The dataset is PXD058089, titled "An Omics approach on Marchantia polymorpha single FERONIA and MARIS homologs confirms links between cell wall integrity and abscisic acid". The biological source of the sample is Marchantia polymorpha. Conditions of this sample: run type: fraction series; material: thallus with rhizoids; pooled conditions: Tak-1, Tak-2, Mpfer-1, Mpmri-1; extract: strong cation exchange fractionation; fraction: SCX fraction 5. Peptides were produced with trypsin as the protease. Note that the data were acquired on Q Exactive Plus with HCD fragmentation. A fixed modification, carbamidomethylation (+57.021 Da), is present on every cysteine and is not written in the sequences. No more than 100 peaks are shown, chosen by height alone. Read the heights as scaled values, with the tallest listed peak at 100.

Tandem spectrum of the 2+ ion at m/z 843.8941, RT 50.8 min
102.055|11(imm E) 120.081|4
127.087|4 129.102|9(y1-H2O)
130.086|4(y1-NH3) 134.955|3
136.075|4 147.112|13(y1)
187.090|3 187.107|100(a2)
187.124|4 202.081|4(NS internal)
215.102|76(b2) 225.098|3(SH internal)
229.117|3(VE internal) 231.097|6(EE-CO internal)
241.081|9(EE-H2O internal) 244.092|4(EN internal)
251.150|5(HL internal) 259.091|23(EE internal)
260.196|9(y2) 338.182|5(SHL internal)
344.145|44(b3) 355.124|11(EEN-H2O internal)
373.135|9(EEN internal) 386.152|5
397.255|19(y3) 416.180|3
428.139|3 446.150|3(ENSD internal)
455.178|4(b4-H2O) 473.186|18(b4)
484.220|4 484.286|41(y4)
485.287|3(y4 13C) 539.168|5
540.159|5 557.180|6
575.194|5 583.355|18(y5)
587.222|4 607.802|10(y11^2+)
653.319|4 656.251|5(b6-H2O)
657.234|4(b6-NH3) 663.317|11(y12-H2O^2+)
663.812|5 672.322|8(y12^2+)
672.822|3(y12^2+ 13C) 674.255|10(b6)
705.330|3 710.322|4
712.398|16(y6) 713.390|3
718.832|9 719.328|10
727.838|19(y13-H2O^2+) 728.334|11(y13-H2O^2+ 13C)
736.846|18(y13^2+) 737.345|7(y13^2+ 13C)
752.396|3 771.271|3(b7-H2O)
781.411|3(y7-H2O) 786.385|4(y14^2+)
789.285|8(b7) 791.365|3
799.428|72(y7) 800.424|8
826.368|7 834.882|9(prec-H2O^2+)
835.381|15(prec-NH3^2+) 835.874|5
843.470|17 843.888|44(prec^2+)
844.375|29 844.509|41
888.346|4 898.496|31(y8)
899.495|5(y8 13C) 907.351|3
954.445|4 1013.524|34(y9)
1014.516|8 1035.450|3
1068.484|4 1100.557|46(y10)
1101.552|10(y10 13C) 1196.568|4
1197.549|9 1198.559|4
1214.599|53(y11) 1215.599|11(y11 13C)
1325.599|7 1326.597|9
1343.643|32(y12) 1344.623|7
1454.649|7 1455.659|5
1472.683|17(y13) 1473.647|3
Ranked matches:
  DVEENSDVSEVSHLK - near certain
Mods: none; Formula: C69H111N19O30; Theoretical neutral mass: 1685.7744 Da; Precursor mass error: -0.5 ppm; Explained intensity: 77%; Precursor neutral mass: 1685.774 Da; Order taken from the database: none